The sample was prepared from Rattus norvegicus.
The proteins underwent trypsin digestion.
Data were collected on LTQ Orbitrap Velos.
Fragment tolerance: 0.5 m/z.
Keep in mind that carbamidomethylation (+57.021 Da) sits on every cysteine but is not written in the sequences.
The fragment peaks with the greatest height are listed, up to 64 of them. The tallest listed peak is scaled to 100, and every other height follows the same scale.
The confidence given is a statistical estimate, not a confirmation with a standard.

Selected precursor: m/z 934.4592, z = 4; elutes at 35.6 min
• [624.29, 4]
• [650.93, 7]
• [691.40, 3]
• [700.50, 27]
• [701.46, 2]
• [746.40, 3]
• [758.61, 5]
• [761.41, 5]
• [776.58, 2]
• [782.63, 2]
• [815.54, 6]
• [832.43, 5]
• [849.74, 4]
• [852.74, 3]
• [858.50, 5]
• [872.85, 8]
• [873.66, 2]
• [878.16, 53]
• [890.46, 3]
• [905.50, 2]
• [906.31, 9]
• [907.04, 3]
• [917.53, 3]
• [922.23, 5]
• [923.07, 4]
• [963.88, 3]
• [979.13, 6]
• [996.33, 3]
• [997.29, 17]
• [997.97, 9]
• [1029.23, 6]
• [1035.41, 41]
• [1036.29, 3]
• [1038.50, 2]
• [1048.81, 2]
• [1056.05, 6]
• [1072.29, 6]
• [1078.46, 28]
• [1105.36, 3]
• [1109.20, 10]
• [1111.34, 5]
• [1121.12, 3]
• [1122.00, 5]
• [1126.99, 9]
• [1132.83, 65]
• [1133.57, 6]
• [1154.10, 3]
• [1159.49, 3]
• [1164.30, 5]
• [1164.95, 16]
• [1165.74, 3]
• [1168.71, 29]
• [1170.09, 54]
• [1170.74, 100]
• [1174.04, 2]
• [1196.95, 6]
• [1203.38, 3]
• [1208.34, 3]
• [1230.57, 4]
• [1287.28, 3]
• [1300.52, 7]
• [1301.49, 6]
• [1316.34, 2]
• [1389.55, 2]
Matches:
1) IILYENPNFTGKKMEIVDDDVPSFHAHGYQEK, high
Mass error: -0.3 ppm
Intensity explained: 47%
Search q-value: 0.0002
Neutral mass: 3733.808 Da
Residues whose order the peaks leave open: P7-F9, T10-K13, M14-E15, I16-V17, P22-H25, G28-K32
Fragment matches: 624.29 = y5, 700.50 = y12^2, 746.40 = b6, 761.41 = y6, 832.43 = y7, 872.85 = y15^2, 878.16 = y23^3, 979.13 = y17^2, 997.29 = y26^3, 1035.41 = y27^3, 1078.46 = y28^3, 1109.20 = y19^2, 1132.83 = y29^3, 1168.71 = b20^2, 1300.52 = y11, 1301.49 = y11 iso1